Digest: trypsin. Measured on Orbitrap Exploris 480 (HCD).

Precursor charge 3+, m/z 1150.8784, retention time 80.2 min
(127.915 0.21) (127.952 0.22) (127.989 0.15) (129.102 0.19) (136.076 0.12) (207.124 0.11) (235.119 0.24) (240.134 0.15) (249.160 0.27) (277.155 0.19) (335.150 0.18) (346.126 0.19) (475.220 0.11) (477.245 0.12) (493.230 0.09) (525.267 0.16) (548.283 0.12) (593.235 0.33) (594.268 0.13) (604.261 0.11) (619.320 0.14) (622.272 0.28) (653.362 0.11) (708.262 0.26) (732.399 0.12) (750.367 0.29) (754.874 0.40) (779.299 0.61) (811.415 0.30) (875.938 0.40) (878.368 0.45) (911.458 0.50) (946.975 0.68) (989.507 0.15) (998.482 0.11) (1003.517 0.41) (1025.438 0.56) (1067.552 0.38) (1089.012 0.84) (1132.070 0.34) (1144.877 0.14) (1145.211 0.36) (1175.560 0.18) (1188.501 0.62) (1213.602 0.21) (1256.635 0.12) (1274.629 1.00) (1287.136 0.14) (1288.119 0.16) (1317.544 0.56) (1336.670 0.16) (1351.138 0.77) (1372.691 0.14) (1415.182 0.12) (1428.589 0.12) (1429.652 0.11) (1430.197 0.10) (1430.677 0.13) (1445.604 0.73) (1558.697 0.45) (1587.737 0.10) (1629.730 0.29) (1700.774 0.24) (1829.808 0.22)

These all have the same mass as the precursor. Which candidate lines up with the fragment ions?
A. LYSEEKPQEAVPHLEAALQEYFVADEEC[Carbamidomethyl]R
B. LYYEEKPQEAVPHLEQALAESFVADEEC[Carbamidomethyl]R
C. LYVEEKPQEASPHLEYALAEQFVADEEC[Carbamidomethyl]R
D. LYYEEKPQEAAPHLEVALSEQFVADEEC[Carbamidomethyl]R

Option A. A count of matched b and y ions gives 34 for A, 11 for B, 18 for C and 11 for D.

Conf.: 0.99
Ions assigned: {"136.076": "immonium Y", "207.124": "int. PH-CO", "235.119": "int. PH", "249.160": "a2", "277.155": "b2", "335.150": "y2", "346.126": "y5-NH3 2+", "475.220": "b4-H2O", "477.245": "int. PHLE", "493.230": "b4", "525.267": "int. PQEAV", "548.283": "int. PHLEA", "593.235": "y4", "604.261": "b5-H2O", "619.320": "int. PHLEAA", "622.272": "b5", "708.262": "y5", "750.367": "b6", "754.874": "b13 2+", "779.299": "y6", "811.415": "b14 2+", "875.938": "b15 2+", "878.368": "y7", "911.458": "b16 2+", "946.975": "b17 2+", "1003.517": "b18 2+", "1025.438": "y8", "1067.552": "b19 2+", "1089.012": "y18 2+", "1132.070": "b20 2+", "1144.877": "precursor-H2O 3+", "1145.211": "precursor-NH3 3+", "1175.560": "b10", "1188.501": "y9", "1213.602": "b21 2+", "1274.629": "b11", "1287.136": "b22 2+", "1317.544": "y10", "1336.670": "b23 2+", "1351.138": "y23 2+", "1415.182": "y24 2+", "1428.589": "y11-NH3", "1445.604": "y11", "1558.697": "y12", "1587.737": "y27 2+", "1629.730": "y13", "1700.774": "y14", "1829.808": "y15"}